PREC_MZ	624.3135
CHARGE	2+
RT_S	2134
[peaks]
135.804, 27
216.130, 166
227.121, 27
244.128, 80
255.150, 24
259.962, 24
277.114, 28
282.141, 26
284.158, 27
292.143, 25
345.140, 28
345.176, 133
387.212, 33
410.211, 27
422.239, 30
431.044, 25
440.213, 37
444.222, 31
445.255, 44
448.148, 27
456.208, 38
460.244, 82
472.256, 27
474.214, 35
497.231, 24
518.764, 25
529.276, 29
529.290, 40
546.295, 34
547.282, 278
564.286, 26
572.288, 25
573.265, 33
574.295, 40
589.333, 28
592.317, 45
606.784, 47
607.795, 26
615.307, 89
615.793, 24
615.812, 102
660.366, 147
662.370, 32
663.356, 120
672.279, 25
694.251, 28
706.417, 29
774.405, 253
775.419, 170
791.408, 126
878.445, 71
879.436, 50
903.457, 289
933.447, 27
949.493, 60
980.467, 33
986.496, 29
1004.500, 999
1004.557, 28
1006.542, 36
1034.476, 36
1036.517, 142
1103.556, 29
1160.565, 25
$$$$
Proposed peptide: (cam)-SVTENLSDGLR
Probability: 0.80
Next best: none
Precursor neutral mass: 1246.612 Da
Marked peaks:
460.244: y4+
547.282: y5+
660.366: y6+
774.405: y7+
903.457: y8+
1004.500: y9+
1103.556: y10+
244.128: b2+
345.176: b3+
474.214: b4+
529.276: y5-H2O+
986.496: y9-H2O+
456.208: b4-H2O+
615.307: parent-H2O++
615.793: parent-NH3++
345.140: internal-TEN
615.812: parent-H2O++ iso1

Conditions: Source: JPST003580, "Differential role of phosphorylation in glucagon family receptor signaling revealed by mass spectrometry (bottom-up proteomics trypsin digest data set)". Species of origin: Homo sapiens. Recorded for this sample: strain: FreeStyle 293-F; material: cells; treatment: biotinylated GCGR agonist; dose: 1 µM; time: 10 min. The digestion used trypsin.